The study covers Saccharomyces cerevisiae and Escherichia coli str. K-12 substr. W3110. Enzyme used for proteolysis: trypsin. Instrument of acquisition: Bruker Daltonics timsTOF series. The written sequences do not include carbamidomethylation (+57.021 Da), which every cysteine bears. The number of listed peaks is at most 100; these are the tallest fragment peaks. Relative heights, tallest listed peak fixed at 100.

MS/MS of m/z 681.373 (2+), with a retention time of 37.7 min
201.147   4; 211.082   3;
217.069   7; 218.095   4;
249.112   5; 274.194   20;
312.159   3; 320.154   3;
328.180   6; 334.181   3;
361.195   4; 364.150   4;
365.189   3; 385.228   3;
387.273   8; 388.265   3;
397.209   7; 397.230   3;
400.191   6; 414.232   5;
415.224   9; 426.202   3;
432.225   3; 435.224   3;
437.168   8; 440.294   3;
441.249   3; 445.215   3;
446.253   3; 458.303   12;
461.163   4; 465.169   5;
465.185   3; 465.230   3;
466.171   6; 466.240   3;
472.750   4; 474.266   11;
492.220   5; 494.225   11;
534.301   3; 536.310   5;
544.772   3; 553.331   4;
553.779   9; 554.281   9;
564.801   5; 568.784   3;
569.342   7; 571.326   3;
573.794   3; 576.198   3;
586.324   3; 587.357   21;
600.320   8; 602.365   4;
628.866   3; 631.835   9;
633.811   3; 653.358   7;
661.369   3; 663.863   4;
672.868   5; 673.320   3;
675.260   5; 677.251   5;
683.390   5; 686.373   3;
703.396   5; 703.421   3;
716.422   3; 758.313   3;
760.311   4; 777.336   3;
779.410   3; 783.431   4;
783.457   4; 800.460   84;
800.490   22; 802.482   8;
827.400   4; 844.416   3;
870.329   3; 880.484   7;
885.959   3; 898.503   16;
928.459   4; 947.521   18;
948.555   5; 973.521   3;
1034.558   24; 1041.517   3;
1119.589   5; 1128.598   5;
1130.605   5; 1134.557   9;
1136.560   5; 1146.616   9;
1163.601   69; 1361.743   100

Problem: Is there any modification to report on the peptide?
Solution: Negative.

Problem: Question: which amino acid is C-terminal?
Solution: R, arginine.

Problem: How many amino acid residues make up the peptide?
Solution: 12 amino acid residues.

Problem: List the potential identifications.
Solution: VVESFPTKIEGR (confident)

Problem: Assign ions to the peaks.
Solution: 364.150 (internal-ESF); 397.209 (b4-18); 415.224 (b4); 474.266 (y4); 573.794 (y10-17^2); 602.365 (y5); 631.835 (y11^2); 672.868 (p-17^2); 686.373 (y6-17); 703.421 (y6); 783.431 (y7-17); 800.460 (y7); 947.521 (y8); 1034.558 (y9); 1130.605 (b10); 1163.601 (y10); 1361.743 (p)

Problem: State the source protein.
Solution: Translation initiation factor IF-3 (infC, P0A709, Escherichia coli), residues 157 to 168.